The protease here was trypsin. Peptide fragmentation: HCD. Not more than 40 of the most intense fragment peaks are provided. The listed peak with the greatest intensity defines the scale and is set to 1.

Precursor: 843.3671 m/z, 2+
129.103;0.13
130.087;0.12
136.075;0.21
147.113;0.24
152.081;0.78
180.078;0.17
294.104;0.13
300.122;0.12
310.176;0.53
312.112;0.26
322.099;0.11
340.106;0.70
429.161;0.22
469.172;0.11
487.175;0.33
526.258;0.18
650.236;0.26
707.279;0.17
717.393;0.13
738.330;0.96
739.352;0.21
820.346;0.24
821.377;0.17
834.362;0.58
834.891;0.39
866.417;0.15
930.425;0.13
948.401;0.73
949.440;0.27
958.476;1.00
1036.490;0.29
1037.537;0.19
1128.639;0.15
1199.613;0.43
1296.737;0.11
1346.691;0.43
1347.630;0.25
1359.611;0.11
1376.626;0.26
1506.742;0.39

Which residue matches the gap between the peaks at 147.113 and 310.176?
The spacing comes out at 163.063. That corresponds to tyrosine (Y), residue mass 163.063.

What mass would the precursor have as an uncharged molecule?
Applying (m/z − 1.00728) × 2 yields 1684.720 Da.

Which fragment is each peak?
147.113 y1+ | 310.176 y2+ | 738.330 y6+ | 1036.490 y9+ | 180.078 b1+ | 340.106 b2+ | 487.175 b3+ | 650.236 b4+ | 820.346 b6+ | 948.401 b7+ | 129.103 y1-H2O+ | 130.087 y1-NH3+ | 322.099 b2-H2O+ | 152.081 a1+ | 312.112 a2+ | 834.362 prec-H2O++ | 429.161 internal PDSE | 136.075 Y immonium

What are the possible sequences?
(+42.01)-HC(+57.02)FYGLQPDSEYK
Chance of being right: 99%

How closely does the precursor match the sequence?
The error is +0.3 ppm relative to the theoretical m/z of 843.3669.